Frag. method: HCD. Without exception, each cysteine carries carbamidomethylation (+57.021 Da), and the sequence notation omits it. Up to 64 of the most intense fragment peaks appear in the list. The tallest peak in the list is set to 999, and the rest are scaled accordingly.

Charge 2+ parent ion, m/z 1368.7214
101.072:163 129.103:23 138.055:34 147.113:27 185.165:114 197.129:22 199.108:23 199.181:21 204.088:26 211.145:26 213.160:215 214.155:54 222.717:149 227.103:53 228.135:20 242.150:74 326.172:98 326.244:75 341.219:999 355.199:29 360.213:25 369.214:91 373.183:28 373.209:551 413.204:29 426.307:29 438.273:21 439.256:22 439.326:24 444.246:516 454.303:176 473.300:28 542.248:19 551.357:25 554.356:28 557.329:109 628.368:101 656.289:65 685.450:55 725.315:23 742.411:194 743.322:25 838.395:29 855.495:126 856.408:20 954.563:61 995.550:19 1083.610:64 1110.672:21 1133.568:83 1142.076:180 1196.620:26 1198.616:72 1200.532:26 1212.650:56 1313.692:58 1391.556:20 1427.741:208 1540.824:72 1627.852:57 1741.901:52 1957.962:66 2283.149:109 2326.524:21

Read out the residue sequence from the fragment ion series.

A neutral mass of 2735.428 Da follows from the precursor at m/z 1368.7214 with charge 2+.

y series | from C-terminus | start H2O + H+ (19.018):
y1 147.113: +128.095 = K
y3 373.209: +226.096 = a gap, perhaps E + P
y4 444.246: +71.037 = A
y5 557.329: +113.083 = L/I
y6 628.368: +71.039 = A
y7 742.411: +114.043 = N
y8 855.495: +113.084 = L/I
y9 954.563: +99.068 = V
y10 1083.610: +129.047 = E
y11 1212.650: +129.040 = E
y12 1313.692: +101.042 = T
y13 1427.741: +114.049 = N
y14 1540.824: +113.083 = L/I
y15 1627.852: +87.028 = S
y16 1741.901: +114.049 = N
y18 1957.962: +216.061 = a gap, perhaps D + T, or E + S
Subtract the last y ion from the whole peptide (MH+): 778.47 = a gap that this step does not resolve

From the N-terminus, the b series, with one proton (1.007) as its origin:
b2 213.160: +212.153 = a gap, perhaps L/I + V
b3 341.219: +128.059 = Q
b4 454.303: +113.084 = L/I
b5 551.357: +97.054 = P
b ion 995.550: +444.193 = a gap that this step does not resolve
b ion 1196.620: +201.070 = a gap, perhaps N + S

Across the two ladders, b 551.357 to the complement of y 1957.962: 228.12 = a gap, perhaps D + L/I, or E + V

So far the sequence reads <gap 212.153>QLP<gap 228.12><gap 216.061>NSLNTEEVLNALA<gap 226.096>K, with masses in place of the unread parts. Any L could be I.

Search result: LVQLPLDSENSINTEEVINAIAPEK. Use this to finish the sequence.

212.153: LV, 212.152 by calculation
228.12: LD, 228.111 by calculation
216.061: SE, 216.075 by calculation
226.096: PE, 226.095 by calculation
Total: 2735.423 Da calculated, 2735.428 Da from the precursor.

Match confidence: confident, 99%
Assignments: 101.072 imm. Q | 129.103 y1-H2O | 147.113 y1 | 185.165 a2 | 199.108 int. PE-CO | 211.145 int. LP | 213.160 b2 | 214.155 int. QL-CO | 227.103 int. PE | 228.135 int. VQ | 242.150 int. QL | 326.172 int. PLD | 341.219 b3 | 355.199 y3-H2O | 373.209 y3 | 413.204 int. PLDS | 426.307 a4 | 438.273 int. VQLP | 439.256 int. LPLD | 444.246 y4 | 454.303 b4 | 542.248 int. PLDSE | 551.357 b5 | 557.329 y5 | 628.368 y6 | 656.289 int. PLDSEN | 742.411 y7 | 855.495 y8 | 954.563 y9 | 995.550 b9 | 1083.610 y10 | 1133.568 y21-NH3^2 | 1142.076 y21^2 | 1196.620 b11 | 1198.616 y22^2 | 1212.650 y11 | 1313.692 y12 | 1427.741 y13 | 1540.824 y14 | 1627.852 y15 | 1741.901 y16 | 1957.962 y18 | 2283.149 y21